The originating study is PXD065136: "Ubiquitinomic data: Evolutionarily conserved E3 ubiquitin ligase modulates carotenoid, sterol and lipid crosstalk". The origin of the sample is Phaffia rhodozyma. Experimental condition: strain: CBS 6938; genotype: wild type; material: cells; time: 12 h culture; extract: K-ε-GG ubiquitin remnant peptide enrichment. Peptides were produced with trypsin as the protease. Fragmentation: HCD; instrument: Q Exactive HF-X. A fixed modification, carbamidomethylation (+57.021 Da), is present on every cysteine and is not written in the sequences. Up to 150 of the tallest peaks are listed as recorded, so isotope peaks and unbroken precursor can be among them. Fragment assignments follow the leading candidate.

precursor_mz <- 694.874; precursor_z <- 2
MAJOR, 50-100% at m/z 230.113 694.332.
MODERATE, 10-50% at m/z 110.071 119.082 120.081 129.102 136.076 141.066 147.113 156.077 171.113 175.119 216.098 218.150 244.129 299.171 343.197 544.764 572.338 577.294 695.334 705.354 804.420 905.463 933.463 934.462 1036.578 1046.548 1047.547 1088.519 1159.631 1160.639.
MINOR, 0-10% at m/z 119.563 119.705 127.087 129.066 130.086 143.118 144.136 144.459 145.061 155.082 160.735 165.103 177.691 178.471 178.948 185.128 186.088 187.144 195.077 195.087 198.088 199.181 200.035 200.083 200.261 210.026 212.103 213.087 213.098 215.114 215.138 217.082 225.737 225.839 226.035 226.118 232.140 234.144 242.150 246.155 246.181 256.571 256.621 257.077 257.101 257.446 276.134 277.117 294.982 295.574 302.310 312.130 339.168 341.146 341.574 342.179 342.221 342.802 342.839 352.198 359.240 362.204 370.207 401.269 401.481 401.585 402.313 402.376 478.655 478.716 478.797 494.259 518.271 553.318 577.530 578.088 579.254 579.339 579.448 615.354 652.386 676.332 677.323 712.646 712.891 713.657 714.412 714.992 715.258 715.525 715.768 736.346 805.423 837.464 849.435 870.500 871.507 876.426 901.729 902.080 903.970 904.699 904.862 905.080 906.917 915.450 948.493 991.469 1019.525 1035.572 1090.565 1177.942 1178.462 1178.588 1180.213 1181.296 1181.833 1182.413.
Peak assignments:
y1 +K 147.11
y3 +SQ 362.20
y5 +SQ 577.29
y6 +Q 705.35
y7 +V 804.42
y8 +E 933.46
y9 +I 1046.55
y10 +L 1159.63
b2 +TQ 230.11
b3 +L 343.20
y1-H2O 129.10
y1-NH3 130.09
y8-H2O 915.45
b2-H2O 212.10
b2-NH3 213.09
y7 13C 805.42
y8 13C 934.46
y9 13C 1047.55
y10 13C 1160.64
Top candidate: TQLIEVQSQSQK (confidence 99%)
PTMs: none
Formula: C58H101N17O22
Theoretical neutral mass: 1387.7307 Da
Matched intensity: 27%
Backbone bonds with an ion: 8 of 11
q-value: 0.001
Protein match: Pleckstrin homology-like domain (A0A0F7SMT2)
Observed mass: 1387.733 Da
Residues the ladder does not order: T1-Q2, S8-Q9, S10-Q11